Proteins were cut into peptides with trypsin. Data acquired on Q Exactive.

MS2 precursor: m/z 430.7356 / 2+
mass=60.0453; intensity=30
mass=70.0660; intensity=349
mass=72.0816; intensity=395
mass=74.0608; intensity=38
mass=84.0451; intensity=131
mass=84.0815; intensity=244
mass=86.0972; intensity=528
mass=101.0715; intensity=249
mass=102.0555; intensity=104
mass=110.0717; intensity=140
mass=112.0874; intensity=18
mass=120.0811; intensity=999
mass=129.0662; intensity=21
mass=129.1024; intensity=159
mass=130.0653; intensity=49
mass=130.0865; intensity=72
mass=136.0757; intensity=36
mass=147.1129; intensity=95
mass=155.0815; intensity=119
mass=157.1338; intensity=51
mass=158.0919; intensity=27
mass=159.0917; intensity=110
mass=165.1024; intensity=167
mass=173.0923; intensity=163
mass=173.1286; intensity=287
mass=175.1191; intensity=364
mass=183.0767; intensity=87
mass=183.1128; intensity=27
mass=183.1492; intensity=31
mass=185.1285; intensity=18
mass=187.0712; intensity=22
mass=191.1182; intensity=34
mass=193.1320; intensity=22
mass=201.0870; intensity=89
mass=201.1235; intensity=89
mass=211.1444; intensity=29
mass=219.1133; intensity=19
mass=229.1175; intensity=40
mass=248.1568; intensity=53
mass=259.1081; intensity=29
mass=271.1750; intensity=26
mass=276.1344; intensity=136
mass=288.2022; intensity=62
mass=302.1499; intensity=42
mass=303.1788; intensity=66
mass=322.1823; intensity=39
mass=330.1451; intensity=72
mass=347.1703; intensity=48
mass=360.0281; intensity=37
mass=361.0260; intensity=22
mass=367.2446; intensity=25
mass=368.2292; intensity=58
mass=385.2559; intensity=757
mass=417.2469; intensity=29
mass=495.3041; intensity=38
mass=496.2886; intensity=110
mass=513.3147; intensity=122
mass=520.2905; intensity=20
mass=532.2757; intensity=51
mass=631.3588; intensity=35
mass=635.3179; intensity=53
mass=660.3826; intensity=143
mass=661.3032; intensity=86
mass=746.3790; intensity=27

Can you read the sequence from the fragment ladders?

Precursor: m/z 430.7356; charge: 2+; neutral mass: 859.457 Da.

y series | from C-terminus | start H2O + H+ (19.018):
y1 175.1191: +156.1013 = R
y2 288.2022: +113.0831 = L/I
y3 385.2559: +97.0537 = P
y4 513.3147: +128.0588 = Q
y5 660.3826: +147.0679 = F
Taking the last y ion from MH+ leaves 200.08 = possibly A + E

What the steps support is [200.08]FQPLR; they leave the rest open. L is written for L/I.

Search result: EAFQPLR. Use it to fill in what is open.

200.08: EA, 200.080 by calculation
The whole peptide comes to 859.455 Da, against 859.457 measured.

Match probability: 0.99
Peaks accounted for: imm F (120.08), y_3 (385.26), imm L/I (86.10), y_1 (175.12), imm P (70.07), imm Q (101.07), a_2 (173.09), y_5 (660.38), int FQ (276.13), imm E-H2O (84.05), y_4 (513.31), y_4-NH3 (496.29), a_1 (102.06), b_2 (201.09), b_2-H2O (183.08), b_3-H2O (330.15), y_2 (288.20), y_3-NH3 (368.23), int AFQ (347.17), y_5-NH3++ (322.18), y_4-H2O (495.30), int AF-CO (191.12), int PL-CO (183.15), int PL (211.14), y_1-NH3 (158.09), y_2-NH3 (271.18), y_3-H2O (367.24), int AF (219.11), imm R-NH3 (112.09)